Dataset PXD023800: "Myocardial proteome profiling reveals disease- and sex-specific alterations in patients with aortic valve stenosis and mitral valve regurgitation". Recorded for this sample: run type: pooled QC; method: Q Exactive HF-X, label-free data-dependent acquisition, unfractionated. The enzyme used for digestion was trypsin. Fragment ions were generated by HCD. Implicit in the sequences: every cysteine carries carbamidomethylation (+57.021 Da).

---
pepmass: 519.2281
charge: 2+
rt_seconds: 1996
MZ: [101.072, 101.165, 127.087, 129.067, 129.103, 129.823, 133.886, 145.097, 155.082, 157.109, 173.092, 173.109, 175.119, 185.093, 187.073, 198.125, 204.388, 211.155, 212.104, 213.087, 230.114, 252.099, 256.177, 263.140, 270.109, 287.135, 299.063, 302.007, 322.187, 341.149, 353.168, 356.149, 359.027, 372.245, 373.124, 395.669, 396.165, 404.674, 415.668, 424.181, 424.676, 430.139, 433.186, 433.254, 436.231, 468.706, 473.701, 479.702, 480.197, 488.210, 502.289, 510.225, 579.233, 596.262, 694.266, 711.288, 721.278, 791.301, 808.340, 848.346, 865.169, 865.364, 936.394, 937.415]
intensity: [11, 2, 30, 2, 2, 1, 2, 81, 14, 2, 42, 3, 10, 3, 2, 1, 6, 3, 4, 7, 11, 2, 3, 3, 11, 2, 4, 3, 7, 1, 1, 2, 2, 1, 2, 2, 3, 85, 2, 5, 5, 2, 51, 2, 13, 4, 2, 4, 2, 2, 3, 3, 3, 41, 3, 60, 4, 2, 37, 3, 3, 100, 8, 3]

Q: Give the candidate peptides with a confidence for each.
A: TAGPDCNFR
Certainty: 99%
Not ruled out: none found

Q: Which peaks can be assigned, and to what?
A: 101.07 -> internal AG-CO | 129.07 -> internal AG | 145.10 -> a2 | 155.08 -> b2-H2O | 157.11 -> y1-H2O | 173.09 -> b2 | 175.12 -> y1 | 185.09 -> internal PD-CO | 212.10 -> b3-H2O | 213.09 -> internal PD | 230.11 -> b3 | 270.11 -> internal GPD | 322.19 -> y2 | 356.15 -> y5(2+) | 395.67 -> y6-H2O(2+) | 396.17 -> y6-NH3(2+) | 404.67 -> y6(2+) | 424.18 -> b5-H2O | 424.68 -> y7-NH3(2+) | 430.14 -> internal GPDC | 433.19 -> y7(2+) | 436.23 -> y3 | 468.71 -> y8(2+) | 510.23 -> p-H2O(2+) | 579.23 -> y4-NH3 | 596.26 -> y4 | 694.27 -> y5-NH3 | 711.29 -> y5 | 808.34 -> y6 | 865.36 -> y7 | 936.39 -> y8

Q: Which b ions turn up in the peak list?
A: b2 and b3.

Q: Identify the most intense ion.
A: mz=865.364; ion=y7; description=the last 7 residues (GPDCNFR), charge 1+